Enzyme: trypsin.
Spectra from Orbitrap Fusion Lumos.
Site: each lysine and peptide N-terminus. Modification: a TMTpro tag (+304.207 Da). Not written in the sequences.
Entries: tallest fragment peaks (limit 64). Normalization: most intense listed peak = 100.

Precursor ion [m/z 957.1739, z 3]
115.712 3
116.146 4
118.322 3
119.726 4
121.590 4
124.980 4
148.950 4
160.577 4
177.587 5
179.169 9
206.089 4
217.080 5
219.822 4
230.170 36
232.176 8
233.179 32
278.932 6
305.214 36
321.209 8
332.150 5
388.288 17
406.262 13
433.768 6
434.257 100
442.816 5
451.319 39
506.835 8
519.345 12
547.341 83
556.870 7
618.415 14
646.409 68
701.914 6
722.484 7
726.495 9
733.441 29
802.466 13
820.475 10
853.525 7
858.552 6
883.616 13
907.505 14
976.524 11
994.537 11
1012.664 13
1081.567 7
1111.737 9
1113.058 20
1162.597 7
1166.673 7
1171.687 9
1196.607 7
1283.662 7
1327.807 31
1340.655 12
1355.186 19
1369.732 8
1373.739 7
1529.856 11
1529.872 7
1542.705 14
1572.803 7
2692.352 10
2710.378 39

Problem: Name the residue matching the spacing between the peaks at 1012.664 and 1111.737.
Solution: Spacing 99.073 -> valine (V), residue mass 99.068.

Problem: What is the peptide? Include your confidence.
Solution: ELVSSSSSGSDSDSEVEKK - 0.99

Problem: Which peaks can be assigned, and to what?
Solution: int SE (217.080), tag ion (305.214), a1 (406.262), b1 (434.257), y1 (451.319), y3^2 (506.835), a2 (519.345), b2 (547.341), a3 (618.415), b3 (646.409), b4 (733.441), b5-H2O (802.466), b5 (820.475), y2 (883.616), b6 (907.505), b7-H2O (976.524), b7 (994.537), y3 (1012.664), b8 (1081.567), y4 (1111.737), y6 (1327.807), b11 (1340.655), y8 (1529.872), b13 (1542.705)

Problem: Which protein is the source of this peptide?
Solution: Activated RNA polymerase II transcriptional coactivator p15 (Sub1, P11031), residues 6 to 24.

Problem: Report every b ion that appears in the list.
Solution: b1, b2, b3, b4, b5, b6, b7, b8, b11 and b13.